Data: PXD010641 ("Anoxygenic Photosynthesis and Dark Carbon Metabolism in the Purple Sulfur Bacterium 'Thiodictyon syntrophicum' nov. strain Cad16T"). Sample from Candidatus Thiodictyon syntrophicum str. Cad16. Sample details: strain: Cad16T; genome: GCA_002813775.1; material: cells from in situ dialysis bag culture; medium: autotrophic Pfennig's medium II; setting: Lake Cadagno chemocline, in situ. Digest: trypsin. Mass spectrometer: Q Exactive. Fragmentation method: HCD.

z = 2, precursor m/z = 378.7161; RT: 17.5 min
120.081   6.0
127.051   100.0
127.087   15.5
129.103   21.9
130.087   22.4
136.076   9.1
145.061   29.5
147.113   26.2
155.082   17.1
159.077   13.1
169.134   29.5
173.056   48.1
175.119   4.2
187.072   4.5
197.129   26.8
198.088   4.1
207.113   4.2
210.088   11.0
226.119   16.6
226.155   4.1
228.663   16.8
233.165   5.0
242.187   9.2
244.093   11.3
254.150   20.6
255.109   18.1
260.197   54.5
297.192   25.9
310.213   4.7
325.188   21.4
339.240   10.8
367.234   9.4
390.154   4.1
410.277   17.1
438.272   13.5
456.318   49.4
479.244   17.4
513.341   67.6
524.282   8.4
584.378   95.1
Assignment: GDAGPVLK
Assignment confidence: 0.99
Alternative assignments: none in contention
Modifications: none
Theoretical neutral mass: 755.4178 Da
Precursor mass error: -0.1 ppm
Explained intensity: 71%
Bond coverage: 5 of 7
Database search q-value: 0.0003
Species: Candidatus Thiodictyon
Stretches of unproven order: G1-D2, P5-V6
Annotated peaks: 127.087 = internal GP-CO | 129.103 = y1-H2O | 130.087 = y1-NH3 | 145.061 = a2 | 147.113 = y1 | 155.082 = internal GP | 159.077 = internal DA-CO | 169.134 = internal PV-CO | 173.056 = b2 | 187.072 = internal DA | 197.129 = internal PV | 226.119 = internal AGP | 228.663 = y4^2 | 242.187 = y2-H2O | 244.093 = b3 | 254.150 = internal GPV | 260.197 = y2 | 310.213 = internal PVL | 325.188 = internal AGPV | 367.234 = internal GPVL | 456.318 = y4 | 513.341 = y5 | 584.378 = y6